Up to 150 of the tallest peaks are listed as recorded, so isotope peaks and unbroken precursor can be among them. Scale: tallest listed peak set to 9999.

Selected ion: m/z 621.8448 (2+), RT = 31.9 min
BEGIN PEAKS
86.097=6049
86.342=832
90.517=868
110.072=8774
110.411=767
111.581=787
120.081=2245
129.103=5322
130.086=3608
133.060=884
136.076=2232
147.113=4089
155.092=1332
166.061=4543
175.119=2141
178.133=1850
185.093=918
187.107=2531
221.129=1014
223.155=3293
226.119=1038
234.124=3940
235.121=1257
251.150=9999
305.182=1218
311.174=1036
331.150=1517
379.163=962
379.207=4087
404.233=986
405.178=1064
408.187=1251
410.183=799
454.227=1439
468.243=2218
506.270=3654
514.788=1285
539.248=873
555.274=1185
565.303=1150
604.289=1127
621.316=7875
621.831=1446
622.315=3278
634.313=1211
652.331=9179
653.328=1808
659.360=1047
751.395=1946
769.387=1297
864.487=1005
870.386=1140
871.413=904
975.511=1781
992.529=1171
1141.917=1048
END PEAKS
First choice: LHQIVPSYGTK (secure)
Modified residues: none
Calculated mass: 1241.6768 Da
Precursor error: -1.4 ppm
Intensity explained: 55%
Bond coverage: 9 of 10
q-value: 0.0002
Observed mass: 1241.675 Da
Ion assignments: 147.113 = y1; 305.182 = y3; 468.243 = y4; 555.274 = y5; 652.331 = y6; 751.395 = y7; 864.487 = y8; 992.529 = y9; 565.303 = y10(2+); 251.150 = b2; 379.207 = b3; 129.103 = y1-H2O; 130.086 = y1-NH3; 634.313 = y6-H2O; 975.511 = y9-NH3; 223.155 = a2; 185.093 = internal-PS; 405.178 = internal-PSYG; 86.097 = immonium L/I; 110.072 = immonium H; 136.076 = immonium Y; 653.328 = y6 isotope

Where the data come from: Digestion: trypsin. Acquisition: HCD on Q Exactive.